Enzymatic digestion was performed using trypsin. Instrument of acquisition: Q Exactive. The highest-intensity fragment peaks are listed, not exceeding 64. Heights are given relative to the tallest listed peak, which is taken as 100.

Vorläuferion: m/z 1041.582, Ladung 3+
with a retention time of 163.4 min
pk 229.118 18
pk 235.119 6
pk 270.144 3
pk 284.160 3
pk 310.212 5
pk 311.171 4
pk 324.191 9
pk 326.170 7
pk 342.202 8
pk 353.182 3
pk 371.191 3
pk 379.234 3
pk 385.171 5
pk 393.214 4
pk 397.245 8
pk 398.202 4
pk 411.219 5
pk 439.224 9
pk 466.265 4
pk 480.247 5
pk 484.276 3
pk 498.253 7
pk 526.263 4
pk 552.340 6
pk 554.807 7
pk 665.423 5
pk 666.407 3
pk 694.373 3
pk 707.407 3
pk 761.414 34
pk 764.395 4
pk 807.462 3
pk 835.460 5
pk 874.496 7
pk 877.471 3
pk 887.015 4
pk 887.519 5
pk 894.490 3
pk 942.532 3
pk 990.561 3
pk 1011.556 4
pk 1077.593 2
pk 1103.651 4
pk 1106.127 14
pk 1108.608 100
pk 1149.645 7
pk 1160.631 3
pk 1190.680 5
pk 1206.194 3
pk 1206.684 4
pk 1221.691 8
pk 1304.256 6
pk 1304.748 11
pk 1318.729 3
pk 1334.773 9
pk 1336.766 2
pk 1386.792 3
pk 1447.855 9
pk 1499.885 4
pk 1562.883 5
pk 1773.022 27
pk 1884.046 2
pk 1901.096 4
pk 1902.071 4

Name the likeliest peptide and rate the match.
EVLSSPVLSPNVQPLDILIPHLPSTSLTR (99%)

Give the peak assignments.
229.12 b2, 235.12 int PH, 284.16 int SPV, 310.21 int PVL, 311.17 int PNV, 324.19 b3-H2O, 326.17 int PLD, 342.20 b3, 371.19 int SSPV, 397.25 int SPVL, 398.20 int SPNV, 411.22 b4-H2O, 498.25 b5-H2O, 552.34 int PLDIL, 554.81 y10^2, 665.42 int PLDILI, 694.37 b7-H2O, 761.41 y7, 807.46 b8-H2O, 874.50 y8, 887.02 y16^2, 887.52 y16^2 M+1, 894.49 b9-H2O, 942.53 y17-NH3^2, 1011.56 y9, 1106.13 y20^2, 1108.61 y10, 1149.65 y21^2, 1206.19 y22^2, 1221.69 y11, 1334.77 y12, 1447.86 y13, 1562.88 y14, 1773.02 y16, 1884.05 b18-H2O, 1901.10 y17